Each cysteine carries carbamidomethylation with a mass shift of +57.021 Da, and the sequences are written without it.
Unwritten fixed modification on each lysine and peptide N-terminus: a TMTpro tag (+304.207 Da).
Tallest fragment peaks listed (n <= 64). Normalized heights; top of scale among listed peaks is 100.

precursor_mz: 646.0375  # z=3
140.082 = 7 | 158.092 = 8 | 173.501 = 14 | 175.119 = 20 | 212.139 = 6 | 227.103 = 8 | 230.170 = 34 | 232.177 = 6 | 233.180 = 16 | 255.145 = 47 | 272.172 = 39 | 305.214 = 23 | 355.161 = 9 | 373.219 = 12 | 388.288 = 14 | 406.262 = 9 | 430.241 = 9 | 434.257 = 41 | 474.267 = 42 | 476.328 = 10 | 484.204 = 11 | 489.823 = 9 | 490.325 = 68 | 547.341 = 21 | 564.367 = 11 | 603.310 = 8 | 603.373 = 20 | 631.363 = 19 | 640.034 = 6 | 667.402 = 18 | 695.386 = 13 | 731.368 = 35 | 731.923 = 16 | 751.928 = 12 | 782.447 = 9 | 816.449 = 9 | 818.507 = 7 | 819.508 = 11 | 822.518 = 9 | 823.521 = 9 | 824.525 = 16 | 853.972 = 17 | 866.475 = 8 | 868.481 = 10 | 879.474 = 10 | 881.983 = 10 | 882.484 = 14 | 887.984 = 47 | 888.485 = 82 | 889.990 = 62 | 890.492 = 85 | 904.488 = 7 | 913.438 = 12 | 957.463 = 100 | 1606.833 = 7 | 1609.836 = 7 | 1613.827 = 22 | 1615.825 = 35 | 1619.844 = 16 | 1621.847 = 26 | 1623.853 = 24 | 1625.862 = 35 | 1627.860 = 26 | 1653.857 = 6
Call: ELKPEQETTPR - near certain, 99%
Modified residues: only the fixed ones
Precursor mass error: -0.8 ppm
Intensity explained: 43%
Cleavages seen: 9 of 10
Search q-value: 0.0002
Protein match: Band 4.1-like protein 1 (Epb41l1, Q9WTP0)
Location: 481-491
Protein's organism: Rattus norvegicus
Order taken from the database: P4-E5
What each peak is: {"175.12": "y1", "272.17": "y2", "373.22": "y3", "474.27": "y4", "603.31": "y5", "731.37": "y6", "957.46": "y8", "695.39": "y9++", "751.93": "y10++", "434.26": "b1", "547.34": "b2", "490.33": "b3++", "603.37": "b5++", "667.40": "b6++", "731.92": "b7++", "782.45": "b8++", "158.09": "y1-NH3", "255.15": "y2-NH3", "406.26": "a1", "640.03": "p-H2O+++", "355.16": "internal PEQ", "484.20": "internal PEQE", "305.21": "cleaved tag"}

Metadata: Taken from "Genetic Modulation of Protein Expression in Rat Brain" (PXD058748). The sample derives from Rattus norvegicus. The sample: material: whole brain. Digested with trypsin. How were the spectra acquired? On Orbitrap Fusion, using HCD.